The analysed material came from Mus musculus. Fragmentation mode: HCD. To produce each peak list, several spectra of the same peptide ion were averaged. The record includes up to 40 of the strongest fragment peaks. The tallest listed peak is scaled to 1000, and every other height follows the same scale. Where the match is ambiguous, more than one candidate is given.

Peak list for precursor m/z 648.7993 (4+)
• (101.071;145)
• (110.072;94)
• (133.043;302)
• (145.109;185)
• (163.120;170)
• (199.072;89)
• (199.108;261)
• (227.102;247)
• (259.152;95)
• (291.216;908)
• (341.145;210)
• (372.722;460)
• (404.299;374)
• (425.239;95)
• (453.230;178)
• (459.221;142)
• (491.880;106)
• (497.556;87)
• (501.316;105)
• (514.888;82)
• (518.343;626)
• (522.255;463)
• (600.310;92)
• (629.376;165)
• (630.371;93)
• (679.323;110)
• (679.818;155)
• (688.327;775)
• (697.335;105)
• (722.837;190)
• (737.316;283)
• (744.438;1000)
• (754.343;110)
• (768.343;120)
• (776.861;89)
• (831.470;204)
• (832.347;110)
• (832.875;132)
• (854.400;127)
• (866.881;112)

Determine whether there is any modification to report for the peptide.
Yes. To report: an iTRAQ 4-plex tag on the N-terminus, phosphorylation on S4, carbamidomethylation on C13 and an iTRAQ 4-plex tag on K20.

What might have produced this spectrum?
(itraq4)-NGHS(ph)PERPTASDC(cam)QSPENIK(itraq4) (0.95)

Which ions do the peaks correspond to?
291.216 -> y_1 | 404.299 -> y_2 | 518.343 -> y_3 | 744.438 -> y_5 | 372.722 -> y_5^2+ | 831.470 -> y_6 | 259.152 -> b_1 | 453.230 -> b_3 | 737.316 -> b_12^2+ | 491.880 -> b_12^3+ | 501.316 -> y_3-17 | 629.376 -> y_4-18 | 522.255 -> b_4-98 | 688.327 -> b_12-98^2+ | 768.343 -> b_13-98^2+ | 425.239 -> a_3 | 199.108 -> internal-PT | 227.102 -> internal-PE | 341.145 -> internal-PEN | 101.071 -> imm. Q | 110.072 -> imm. H | 133.043 -> imm. C(cam) | 145.109 -> intact tag | 630.371 -> y_4-18 13C